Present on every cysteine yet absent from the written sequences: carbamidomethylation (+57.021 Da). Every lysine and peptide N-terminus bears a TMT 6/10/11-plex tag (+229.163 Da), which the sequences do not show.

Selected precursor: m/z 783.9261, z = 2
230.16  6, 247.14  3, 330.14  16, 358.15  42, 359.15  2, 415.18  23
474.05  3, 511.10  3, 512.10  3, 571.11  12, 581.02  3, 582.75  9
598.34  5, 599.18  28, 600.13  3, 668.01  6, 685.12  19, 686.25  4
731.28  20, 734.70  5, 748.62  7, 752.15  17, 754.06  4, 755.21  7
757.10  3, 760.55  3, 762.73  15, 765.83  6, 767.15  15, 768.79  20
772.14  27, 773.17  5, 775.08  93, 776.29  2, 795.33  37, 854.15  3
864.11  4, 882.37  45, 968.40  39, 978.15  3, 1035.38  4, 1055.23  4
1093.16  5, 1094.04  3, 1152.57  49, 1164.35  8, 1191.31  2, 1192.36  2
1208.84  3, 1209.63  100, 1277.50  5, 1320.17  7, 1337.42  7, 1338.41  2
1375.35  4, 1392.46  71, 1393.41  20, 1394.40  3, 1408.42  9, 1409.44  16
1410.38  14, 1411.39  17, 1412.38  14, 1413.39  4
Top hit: QGPSPVSPNALDR, very high, 99%
Precursor mass error: +0.8 ppm | Intensity explained: 69% | Bond coverage: 8 of 12 | Protein match: Disabled homolog 2-interacting protein (Dab2ip, Q3UHC7) | Residues: 989-1001
Identified fragments: 330.14 a(1); 358.15 b(1); 359.15 b(1) isotope; 415.18 b(2); 474.05 y(4); 571.11 y(5)-NH3 or a(4); 599.18 b(4); 600.13 b(4) isotope; 685.12 y(6); 686.25 y(6) isotope; 755.21 y(7)-NH3; 772.14 y(7); 773.17 y(7) isotope; 775.08 precursor-H2O^2+; 795.33 b(6); 882.37 b(7); 968.40 y(9); 1152.57 y(11); 1209.63 y(12); 1277.50 b(11); 1392.46 b(12); 1393.41 b(12) isotope

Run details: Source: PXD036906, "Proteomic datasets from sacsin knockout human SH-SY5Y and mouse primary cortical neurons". Sample organism: Mus musculus. Digested with trypsin. Fragmentation: CID. Fragment m/z values are accurate only to about 0.5.